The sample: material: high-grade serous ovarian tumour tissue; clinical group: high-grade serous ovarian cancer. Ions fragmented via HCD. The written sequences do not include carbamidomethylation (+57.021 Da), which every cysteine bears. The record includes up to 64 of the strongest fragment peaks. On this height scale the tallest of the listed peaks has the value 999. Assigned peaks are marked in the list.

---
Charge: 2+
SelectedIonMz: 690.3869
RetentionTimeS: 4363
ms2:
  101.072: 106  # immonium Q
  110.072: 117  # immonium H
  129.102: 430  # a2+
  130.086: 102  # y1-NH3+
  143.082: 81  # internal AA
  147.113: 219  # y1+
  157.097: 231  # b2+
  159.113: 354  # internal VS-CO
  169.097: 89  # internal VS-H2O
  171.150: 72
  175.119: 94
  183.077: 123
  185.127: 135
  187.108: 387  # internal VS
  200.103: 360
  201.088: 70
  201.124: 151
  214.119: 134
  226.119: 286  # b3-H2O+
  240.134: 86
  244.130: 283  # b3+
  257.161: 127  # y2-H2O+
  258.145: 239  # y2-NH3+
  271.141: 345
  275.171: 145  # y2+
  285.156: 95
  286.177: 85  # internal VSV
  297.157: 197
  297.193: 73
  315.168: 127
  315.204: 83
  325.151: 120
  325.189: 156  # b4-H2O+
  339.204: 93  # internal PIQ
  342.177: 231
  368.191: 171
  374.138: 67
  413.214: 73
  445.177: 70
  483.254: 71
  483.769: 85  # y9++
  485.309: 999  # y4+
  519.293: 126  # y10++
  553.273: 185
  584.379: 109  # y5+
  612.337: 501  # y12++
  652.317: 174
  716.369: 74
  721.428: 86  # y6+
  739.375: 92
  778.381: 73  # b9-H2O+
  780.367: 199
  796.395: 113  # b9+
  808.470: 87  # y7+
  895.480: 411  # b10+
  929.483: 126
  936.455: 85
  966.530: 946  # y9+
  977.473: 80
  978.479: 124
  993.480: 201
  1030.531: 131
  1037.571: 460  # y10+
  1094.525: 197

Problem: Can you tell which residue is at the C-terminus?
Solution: Lysine [K].

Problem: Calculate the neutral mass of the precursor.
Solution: Take the m/z, subtract 1.00728, multiply what remains by 2, and you get 1378.759 Da.

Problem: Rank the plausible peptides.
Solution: GVSVAASSHVPIQK
Confidence in the match: 0.99

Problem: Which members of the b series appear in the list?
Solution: b2, b3, b9 and b10.

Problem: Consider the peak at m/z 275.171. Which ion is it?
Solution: m/z 275.171 = y2+; the last 2 residues (QK), charge 1+.

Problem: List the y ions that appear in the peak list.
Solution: y1, y2, y4, y5, y6, y7, y9, y10 and y12.